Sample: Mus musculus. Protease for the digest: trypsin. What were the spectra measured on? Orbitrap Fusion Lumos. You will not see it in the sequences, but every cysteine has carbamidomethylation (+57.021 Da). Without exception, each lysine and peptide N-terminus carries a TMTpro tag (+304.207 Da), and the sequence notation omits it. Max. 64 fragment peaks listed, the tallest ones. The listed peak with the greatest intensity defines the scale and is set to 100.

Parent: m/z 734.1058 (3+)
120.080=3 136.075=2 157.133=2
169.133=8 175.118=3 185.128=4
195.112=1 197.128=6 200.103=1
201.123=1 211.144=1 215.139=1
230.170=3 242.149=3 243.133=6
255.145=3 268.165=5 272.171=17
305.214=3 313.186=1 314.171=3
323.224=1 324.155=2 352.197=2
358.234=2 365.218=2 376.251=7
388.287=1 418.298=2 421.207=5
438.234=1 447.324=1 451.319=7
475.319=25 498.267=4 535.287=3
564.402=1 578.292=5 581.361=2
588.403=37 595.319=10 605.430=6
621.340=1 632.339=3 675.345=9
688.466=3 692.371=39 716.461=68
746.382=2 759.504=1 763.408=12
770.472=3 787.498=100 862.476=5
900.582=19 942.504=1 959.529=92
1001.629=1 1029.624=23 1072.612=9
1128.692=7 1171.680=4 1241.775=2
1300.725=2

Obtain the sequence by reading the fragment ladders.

Since the precursor at m/z 734.1058 has charge 3+, its neutral mass is 2199.296 Da.

Take water plus a proton (19.018) as the start and read the y series from the C-terminus:
y1 175.118: +156.100 = R
y2 272.171: +97.053 = P
y4 498.267: +226.096 = tentatively E + P, order unknown
y5 595.319: +97.052 = P
y6 692.371: +97.052 = P
y7 763.408: +71.037 = A
y8 862.476: +99.068 = V
y9 959.529: +97.053 = P
y10 1072.612: +113.083 = L/I
y11 1171.680: +99.068 = V
y12 1300.725: +129.045 = E
What remains between the final y ion and the whole peptide (MH+)? 899.58 = tentatively K(+304.21) + Y, after taking off the terminal +304.21, order unknown

The b-ion series, read from the N-terminus, with a start of 1.007 (one proton):
b1 376.251: +375.244 = A with the terminal +304.21
b2 475.319: +99.068 = V
b3 588.403: +113.084 = L/I
b4 716.461: +128.058 = Q
b5 787.498: +71.037 = A
b6 900.582: +113.084 = L/I
b7 1029.624: +129.042 = E
b8 1128.692: +99.068 = V
b9 1241.775: +113.083 = L/I

So far the sequence reads AVLQALEVLPVAPP[226.096 Da]PR, with masses in place of the unread parts. L stands for leucine or isoleucine, which have the same mass.

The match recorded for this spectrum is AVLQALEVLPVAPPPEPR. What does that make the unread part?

PE accounts for the 226.096 gap (calc. 226.095).
Peptide mass: 2199.295 Da (calculated).

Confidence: confident, 99%
Fragment matches:
157.133: int AL-CO
169.133: int PV-CO
175.118: y1
185.128: int AL
195.112: int PP
197.128: int PV
200.103: int QA
211.144: int LP
215.139: int LE-CO
242.149: int LQ
243.133: int LE
255.145: y2-NH3
268.165: int PVA
272.171: y2
305.214: whole tag
313.186: int LQA
314.171: int ALE
324.155: int PPE
365.218: int PVAP
376.251: b1
421.207: int PPPE
447.324: a2
475.319: b2
498.267: y4
578.292: y5-NH3
588.403: b3
595.319: y5
675.345: y6-NH3
688.466: a4
692.371: y6
716.461: b4
746.382: y7-NH3
759.504: a5
763.408: y7
770.472: b5-NH3
787.498: b5
862.476: y8
900.582: b6
942.504: y9-NH3
959.529: y9
1001.629: a7
1029.624: b7
1072.612: y10
1128.692: b8
1171.680: y11
1241.775: b9
1300.725: y12